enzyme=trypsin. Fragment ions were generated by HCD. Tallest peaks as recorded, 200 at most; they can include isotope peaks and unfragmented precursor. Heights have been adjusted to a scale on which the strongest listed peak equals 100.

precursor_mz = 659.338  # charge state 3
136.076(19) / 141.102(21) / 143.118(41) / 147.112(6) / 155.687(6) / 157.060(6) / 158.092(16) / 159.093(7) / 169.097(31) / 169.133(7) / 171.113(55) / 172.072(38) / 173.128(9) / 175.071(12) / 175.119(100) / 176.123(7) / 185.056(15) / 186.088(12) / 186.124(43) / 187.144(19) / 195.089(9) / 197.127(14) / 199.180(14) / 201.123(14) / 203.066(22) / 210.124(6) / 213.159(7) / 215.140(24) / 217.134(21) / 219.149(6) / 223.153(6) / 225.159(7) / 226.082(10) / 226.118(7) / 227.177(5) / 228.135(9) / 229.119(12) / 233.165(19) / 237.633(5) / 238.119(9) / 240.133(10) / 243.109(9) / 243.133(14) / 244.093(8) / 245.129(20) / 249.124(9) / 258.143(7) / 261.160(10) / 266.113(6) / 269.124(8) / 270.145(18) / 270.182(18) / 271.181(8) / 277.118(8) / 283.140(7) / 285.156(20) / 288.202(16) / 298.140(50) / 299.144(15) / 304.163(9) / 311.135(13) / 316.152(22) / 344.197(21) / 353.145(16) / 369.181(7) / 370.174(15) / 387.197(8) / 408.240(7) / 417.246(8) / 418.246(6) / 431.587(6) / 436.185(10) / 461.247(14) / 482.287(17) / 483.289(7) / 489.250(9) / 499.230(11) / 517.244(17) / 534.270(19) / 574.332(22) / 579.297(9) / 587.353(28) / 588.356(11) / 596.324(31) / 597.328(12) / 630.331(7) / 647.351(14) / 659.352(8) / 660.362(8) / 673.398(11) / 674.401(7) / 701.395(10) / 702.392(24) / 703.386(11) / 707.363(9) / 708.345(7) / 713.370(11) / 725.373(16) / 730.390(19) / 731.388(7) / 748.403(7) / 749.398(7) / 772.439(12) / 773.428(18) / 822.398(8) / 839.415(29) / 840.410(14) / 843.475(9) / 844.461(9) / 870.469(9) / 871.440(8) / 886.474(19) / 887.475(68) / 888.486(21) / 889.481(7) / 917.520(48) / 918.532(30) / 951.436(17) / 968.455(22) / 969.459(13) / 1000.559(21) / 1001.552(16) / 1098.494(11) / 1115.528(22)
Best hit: SNK(+57.02)FLTLFENENGHIR (prob. 45%) / (+57.02)-SNKFLTLFENENGHIR (prob. 30%) / something else (prob. 25%)
The fragments leave the site open.
Peaks accounted for for the first candidate: 175.119 y1, 596.324 y5, 839.415 y7, 1115.528 y9, 968.455 y8, 730.390 b6-H2O, 534.270 b4, 482.287 y4, 951.436 y8-NH3, 517.244 b4-NH3, 725.373 y6, 158.092 y1-NH3, 288.202 y2, 185.056 b2-NH3, 370.174 b3-NH3, 647.351 b5, 969.459 y8 M+1, 597.328 y5 M+1, 713.370 y12-NH3^2, 1098.494 y9-NH3, 844.461 b7-NH3, 707.363 y6-H2O, 843.475 b7-H2O, 579.297 y5-NH3, 822.398 y7-NH3, 387.197 b3, 271.181 y2-NH3, 748.403 b6, 708.345 y6-NH3, 630.331 b5-NH3, 176.123 y1 M+1, 483.289 y4 M+1, 369.181 b3-H2O, 408.240 y3-NH3, 731.388 b6-H2O M+1